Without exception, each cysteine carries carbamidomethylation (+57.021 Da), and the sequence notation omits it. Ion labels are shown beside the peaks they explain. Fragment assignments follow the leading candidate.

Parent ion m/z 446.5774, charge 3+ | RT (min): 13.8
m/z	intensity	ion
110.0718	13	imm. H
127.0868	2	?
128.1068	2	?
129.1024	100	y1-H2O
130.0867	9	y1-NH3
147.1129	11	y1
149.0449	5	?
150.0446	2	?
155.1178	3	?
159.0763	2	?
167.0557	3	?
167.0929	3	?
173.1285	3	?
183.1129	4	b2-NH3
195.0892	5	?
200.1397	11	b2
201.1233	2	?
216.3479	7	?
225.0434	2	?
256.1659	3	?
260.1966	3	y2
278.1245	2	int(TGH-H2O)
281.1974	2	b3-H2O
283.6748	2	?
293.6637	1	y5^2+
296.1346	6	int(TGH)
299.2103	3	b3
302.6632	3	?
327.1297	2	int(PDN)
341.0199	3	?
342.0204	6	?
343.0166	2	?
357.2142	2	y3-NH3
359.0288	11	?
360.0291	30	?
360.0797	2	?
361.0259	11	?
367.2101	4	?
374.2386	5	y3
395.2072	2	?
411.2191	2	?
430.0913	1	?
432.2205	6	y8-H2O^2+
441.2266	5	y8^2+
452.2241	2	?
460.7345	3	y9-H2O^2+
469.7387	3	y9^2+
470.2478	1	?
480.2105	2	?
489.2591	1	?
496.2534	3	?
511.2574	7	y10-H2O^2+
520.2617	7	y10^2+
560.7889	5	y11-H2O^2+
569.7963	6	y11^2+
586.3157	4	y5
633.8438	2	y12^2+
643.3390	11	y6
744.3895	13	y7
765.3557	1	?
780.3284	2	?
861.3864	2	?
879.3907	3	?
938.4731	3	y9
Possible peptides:
#1 AKVTGHTGPDNLK - secure
Mods: none; Chemical formula: C57H96N18O19; Monoisotopic mass: 1336.7099 Da; Share of listed intensity explained: 64%; Cleavages seen: 11 of 12

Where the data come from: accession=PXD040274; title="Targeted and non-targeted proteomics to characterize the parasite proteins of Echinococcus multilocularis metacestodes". The sample analysed here came from Echinococcus multilocularis. Experimental condition: material: metacestode vesicle tissue; method: nanoLC C18, Q Exactive, data-dependent label-free. Protein cleavage by trypsin. Note that fragmentation was by HCD.